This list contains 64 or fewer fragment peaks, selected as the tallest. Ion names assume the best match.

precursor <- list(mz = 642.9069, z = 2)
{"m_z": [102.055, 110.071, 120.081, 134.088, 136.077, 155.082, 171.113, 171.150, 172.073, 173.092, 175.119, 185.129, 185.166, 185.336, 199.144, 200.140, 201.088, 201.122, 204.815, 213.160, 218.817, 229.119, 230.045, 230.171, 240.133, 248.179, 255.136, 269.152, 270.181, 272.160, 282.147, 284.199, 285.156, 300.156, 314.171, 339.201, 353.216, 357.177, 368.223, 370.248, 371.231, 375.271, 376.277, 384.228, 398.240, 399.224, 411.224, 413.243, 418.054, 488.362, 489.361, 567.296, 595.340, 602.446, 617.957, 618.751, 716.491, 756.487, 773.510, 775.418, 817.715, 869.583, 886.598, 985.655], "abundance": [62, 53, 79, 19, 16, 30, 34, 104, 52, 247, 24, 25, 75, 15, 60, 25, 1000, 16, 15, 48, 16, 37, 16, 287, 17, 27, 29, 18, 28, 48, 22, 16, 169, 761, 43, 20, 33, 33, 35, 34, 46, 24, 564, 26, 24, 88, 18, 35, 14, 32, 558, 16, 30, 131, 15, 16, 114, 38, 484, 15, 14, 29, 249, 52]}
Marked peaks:
- 376.277: y1 +K[TMT6plex]
- 489.361: y2 +I
- 602.446: y3 +I
- 716.491: y4 +N
- 773.510: y5 +G
- 886.598: y6 +L
- 985.655: y7 +V
- 201.088: b2 +AE
- 300.156: b3 +V
- 399.224: b4 +V
- 756.487: y5-NH3
- 282.147: b3-H2O
- 173.092: a2
- 272.160: a3
- 371.231: a4
- 171.113: LG internal
- 171.150: VV-CO internal
- 172.073: GN internal
- 185.166: VL-CO internal
- 199.144: VV internal
- 201.122: EV-CO internal
- 213.160: VL internal
- 229.119: EV internal
- 270.181: VLG internal
- 285.156: LGN internal
- 384.228: VLGN internal
- 398.240: LGNI internal
- 102.055: imm(E)
- 230.171: whole tag
Potential peptides:
* AEVVLGNIIK[TMT6plex] - 0.99
Calculated mass: 1283.8016 Da
Precursor mass error: -1.8 ppm
Intensity explained: 86%
Bond coverage: 8 of 9
Source protein: Voltage-gated potassium channel subunit beta-2 (Kcnab2, P62482)
Protein positions: 95-104
Residues whose order the peaks leave open: A1-E2

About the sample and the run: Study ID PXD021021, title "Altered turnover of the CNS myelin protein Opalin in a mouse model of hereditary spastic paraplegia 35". Organism(s): Mus musculus. Experimental condition: material: brain myelin; mixed conditions: wild type and FA2H knockout at 6, 13 and 17 months. Proteolytic enzyme: trypsin. Acquisition instrument: LTQ Orbitrap Velos. Charge deconvolution was applied to those fragments whose charge was readable.